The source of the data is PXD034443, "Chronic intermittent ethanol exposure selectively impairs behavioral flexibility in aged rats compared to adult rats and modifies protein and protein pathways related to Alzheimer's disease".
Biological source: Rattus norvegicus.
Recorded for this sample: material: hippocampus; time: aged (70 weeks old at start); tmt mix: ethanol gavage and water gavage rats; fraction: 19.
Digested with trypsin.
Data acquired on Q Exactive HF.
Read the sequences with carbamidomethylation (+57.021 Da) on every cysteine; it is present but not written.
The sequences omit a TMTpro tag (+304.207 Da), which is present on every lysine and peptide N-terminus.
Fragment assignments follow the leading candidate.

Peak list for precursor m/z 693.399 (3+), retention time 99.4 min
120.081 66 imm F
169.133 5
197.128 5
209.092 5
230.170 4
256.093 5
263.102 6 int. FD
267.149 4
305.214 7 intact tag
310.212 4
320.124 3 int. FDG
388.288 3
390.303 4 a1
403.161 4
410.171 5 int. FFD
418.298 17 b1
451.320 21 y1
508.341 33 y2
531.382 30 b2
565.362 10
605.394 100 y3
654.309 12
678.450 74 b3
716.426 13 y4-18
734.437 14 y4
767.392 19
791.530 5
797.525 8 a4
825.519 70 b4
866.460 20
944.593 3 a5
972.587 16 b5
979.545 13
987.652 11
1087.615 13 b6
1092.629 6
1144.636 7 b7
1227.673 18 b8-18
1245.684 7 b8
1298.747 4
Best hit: LIFFFDGTVEPGK, probability 99%
Modified residues: only the fixed ones
Monoisotopic mass: 2077.1745 Da
Backbone bonds with an ion: 12 of 12
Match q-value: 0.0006
Observed mass: 2077.175 Da
Probable co-eluting peptide: DSM(ox)LVLLPVLLNK (3+, m/z 693.76): y2 565.362, b3 654.309, b4 767.392, y4 791.530, b5 866.460, b6 979.545, y6 987.652, b7 1092.629